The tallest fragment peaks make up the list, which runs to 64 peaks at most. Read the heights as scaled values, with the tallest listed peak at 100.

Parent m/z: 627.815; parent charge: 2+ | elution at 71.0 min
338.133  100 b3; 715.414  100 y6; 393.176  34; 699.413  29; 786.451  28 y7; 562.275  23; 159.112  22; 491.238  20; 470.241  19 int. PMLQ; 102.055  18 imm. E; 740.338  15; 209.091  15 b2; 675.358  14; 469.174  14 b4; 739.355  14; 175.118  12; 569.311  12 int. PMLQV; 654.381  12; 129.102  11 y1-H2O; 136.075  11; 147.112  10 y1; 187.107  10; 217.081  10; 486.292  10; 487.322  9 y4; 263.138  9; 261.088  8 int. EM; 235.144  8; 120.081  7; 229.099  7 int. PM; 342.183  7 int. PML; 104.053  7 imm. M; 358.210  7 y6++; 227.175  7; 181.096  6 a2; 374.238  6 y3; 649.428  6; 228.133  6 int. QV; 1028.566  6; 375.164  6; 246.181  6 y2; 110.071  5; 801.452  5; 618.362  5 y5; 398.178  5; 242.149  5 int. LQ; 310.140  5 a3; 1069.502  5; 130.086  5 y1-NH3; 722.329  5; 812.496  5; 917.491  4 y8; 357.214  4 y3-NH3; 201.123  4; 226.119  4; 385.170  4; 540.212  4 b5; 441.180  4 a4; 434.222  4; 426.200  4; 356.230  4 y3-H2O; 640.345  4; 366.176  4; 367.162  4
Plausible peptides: {"(pyro)-QPEMAPMLQVK": "very high"}
Mods: cyclisation to pyroglutamate on the N-terminus | Molecular formula: C55H91N13O16S2 | Theoretical neutral mass: 1253.6148 Da | Matched intensity: 56% | Bond coverage: 9 of 10 | Protein's organism: Vibrio cholerae | Residues the ladder does not order: Q1-P2

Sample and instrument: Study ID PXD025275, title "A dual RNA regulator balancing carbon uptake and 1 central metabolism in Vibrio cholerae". Species of origin: Vibrio cholerae O1 biovar El Tor str. N16961. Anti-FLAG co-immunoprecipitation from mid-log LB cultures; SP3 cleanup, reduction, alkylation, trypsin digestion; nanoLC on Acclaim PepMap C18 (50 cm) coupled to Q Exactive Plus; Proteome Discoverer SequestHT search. Conditions of this sample: material: cell lysate immunoprecipitate; genotype: wild type with empty vector control; treatment: anti-FLAG pull-down; medium: LB; time: mid-log phase. Protein cleavage by trypsin. Spectra were recorded on Q Exactive Plus using HCD fragmentation.